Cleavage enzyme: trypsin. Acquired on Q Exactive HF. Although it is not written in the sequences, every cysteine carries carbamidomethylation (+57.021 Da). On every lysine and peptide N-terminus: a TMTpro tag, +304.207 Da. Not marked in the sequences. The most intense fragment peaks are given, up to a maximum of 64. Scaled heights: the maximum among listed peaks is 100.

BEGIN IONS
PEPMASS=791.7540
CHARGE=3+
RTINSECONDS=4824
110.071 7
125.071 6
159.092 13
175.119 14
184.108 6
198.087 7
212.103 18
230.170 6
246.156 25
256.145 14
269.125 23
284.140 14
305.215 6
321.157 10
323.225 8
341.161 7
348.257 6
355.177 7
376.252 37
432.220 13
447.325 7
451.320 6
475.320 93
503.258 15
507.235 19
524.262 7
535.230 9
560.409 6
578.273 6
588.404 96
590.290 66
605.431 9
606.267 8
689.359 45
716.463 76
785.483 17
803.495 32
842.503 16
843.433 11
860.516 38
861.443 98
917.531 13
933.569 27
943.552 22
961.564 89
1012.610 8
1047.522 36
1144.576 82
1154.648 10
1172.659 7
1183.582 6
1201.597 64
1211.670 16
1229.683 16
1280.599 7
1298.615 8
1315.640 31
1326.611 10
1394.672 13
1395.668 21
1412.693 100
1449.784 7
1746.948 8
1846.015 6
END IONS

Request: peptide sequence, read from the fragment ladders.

Since the precursor at m/z 791.7540 has charge 3+, its neutral mass is 2372.240 Da.

y ladder, read from the C-terminal end, beginning with water plus a proton (19.018):
y1 175.119: +156.101 = R
y2 246.156: +71.037 = A
y 432.220: +186.064 = perhaps W, or A + D, or E + G (order unknown)
y 503.258: +71.038 = A
y 590.290: +87.032 = S
y 689.359: +99.069 = V
y 861.443: +172.084 = perhaps A + T (order unknown)
y 1047.522: +186.079 = W
y 1144.576: +97.054 = P
y 1201.597: +57.021 = G
y 1315.640: +114.043 = N
y 1412.693: +97.053 = P
From the last y ion to the whole peptide (MH+): 960.55 = a gap (residues unknown)

b series read N-terminus first; origin at a proton (1.007):
b1 376.252: +375.245 = A with the terminal +304.21
b2 475.320: +99.068 = V
b3 588.404: +113.084 = L/I
b4 716.463: +128.059 = Q
b5 803.495: +87.032 = S
b6 860.516: +57.021 = G
b7 961.564: +101.048 = T
b9 1172.659: +211.095 = perhaps N + P (order unknown)
b10 1229.683: +57.024 = G

Result: AVLQSGTPNGPW[172.084]VSA[186.064]AR, incomplete where a mass is shown. Mass does not tell L from I, so L stands for either.

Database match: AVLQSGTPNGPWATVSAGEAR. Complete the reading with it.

The gap of 172.084 is AT, calculated 172.085.
The gap of 186.064 is GE, calculated 186.064.
Peptide mass: 2372.241 Da (calculated).

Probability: 0.99
Peaks accounted for: 159.092 = immonium W | 175.119 = y1 | 184.108 = PN-CO internal | 212.103 = PN internal | 246.156 = y2 | 256.145 = PW-CO internal | 269.125 = PNG internal | 284.140 = PW internal | 305.215 = cleaved tag | 341.161 = GPW internal | 348.257 = a1 | 355.177 = PWA internal | 376.252 = b1 | 432.220 = y4 | 447.325 = a2 | 475.320 = b2 | 503.258 = y5 | 524.262 = y10(2+) | 560.409 = a3 | 588.404 = b3 | 590.290 = y6 | 689.359 = y7 | 716.463 = b4 | 785.483 = b5-H2O | 803.495 = b5 | 842.503 = b6-H2O | 843.433 = y9-H2O | 860.516 = b6 | 861.443 = y9 | 933.569 = a7 | 943.552 = b7-H2O | 961.564 = b7 | 1047.522 = y10 | 1144.576 = y11 | 1154.648 = b9-H2O | 1172.659 = b9 | 1183.582 = y12-H2O | 1201.597 = y12 | 1211.670 = b10-H2O | 1229.683 = b10 | 1298.615 = y13-NH3 | 1315.640 = y13 | 1394.672 = y14-H2O | 1395.668 = y14-NH3 | 1412.693 = y14